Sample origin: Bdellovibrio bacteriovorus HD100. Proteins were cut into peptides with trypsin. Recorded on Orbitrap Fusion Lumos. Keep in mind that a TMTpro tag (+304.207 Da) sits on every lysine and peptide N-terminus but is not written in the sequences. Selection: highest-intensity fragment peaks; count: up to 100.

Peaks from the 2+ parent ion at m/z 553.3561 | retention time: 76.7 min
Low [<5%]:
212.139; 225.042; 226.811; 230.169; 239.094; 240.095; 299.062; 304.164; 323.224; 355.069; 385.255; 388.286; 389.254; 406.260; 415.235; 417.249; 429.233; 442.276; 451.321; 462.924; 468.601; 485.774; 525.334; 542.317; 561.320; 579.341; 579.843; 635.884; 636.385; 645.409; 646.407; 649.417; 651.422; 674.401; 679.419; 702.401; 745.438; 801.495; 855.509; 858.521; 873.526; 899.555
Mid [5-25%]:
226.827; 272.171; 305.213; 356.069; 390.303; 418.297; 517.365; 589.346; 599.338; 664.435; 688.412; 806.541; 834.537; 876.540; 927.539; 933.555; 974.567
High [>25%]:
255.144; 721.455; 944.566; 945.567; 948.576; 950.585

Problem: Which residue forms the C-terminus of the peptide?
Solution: Arginine (R).

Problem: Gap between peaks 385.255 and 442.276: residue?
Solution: Gap 57.021: glycine (G), residue mass 57.021.

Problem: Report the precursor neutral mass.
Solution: 1104.698 Da; that is (m/z − 1.00728) times 2.

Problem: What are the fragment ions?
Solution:
m/z 272.171: y2
m/z 385.255: y3
m/z 442.276: y4
m/z 589.346: y5
m/z 688.412: y6
m/z 418.297: b1
m/z 517.365: b2
m/z 664.435: b3
m/z 721.455: b4
m/z 834.537: b5
m/z 255.144: y2-NH3
m/z 390.303: a1
m/z 806.541: a5
m/z 304.164: internal VFG
m/z 415.235: internal FGIP
m/z 417.249: internal VFGI
m/z 305.213: tag ion

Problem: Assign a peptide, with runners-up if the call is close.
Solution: {"IVFGIPR": "98%"}

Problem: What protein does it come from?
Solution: Glycerol-3-phosphate dehydrogenase (glpD, Q6MR87), residues 281 to 287.

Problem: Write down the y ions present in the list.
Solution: y2, y3, y4, y5 and y6.

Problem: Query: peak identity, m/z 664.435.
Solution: m/z 664.435 represents b3, namely the first 3 residues (IVF), charge 1+.